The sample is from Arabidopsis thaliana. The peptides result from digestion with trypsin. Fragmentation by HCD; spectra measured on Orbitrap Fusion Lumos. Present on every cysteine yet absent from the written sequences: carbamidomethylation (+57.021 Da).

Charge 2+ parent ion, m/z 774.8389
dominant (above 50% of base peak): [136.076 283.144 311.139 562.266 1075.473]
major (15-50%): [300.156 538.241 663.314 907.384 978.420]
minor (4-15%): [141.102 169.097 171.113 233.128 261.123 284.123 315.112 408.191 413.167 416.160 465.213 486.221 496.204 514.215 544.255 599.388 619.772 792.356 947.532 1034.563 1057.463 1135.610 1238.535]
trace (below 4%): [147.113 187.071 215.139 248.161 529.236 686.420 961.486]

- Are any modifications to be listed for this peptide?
  Modifications to report: none.

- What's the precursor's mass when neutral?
  Neutral mass: 1547.663 Da; formula: (m/z − 1.00728) × 2.

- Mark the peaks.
  a2+ 283.144
y5+ 562.266
y10+ 1075.473
b2+ 311.139
imm(Y) 136.076
y10++ 538.241
y9+ 978.420
y8+ 907.384
y6+ 663.314
y11++ 619.772
y11+ 1238.535
y7+ 792.356
PA internal 169.097
PADET internal 514.215
PA-CO internal 141.102
PAD internal 284.123
y10-H2O+ 1057.463
y5-H2O+ 544.255
PADE internal 413.167
PGC internal 315.112
YP internal 261.123
y3+ 408.191
YP-CO internal 233.128
y4+ 465.213
TPGC internal 416.160
y10-H2O++ 529.236
y1+ 147.113
y2+ 248.161
AD internal 187.071

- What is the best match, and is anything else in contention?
  YFYPADETPGCTK
Chance of being right: 0.99

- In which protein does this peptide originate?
  Peroxiredoxin Q, chloroplastic (PRXQ, Q9LU86), residues 101 to 113; it is shared, with other genes numbering 2.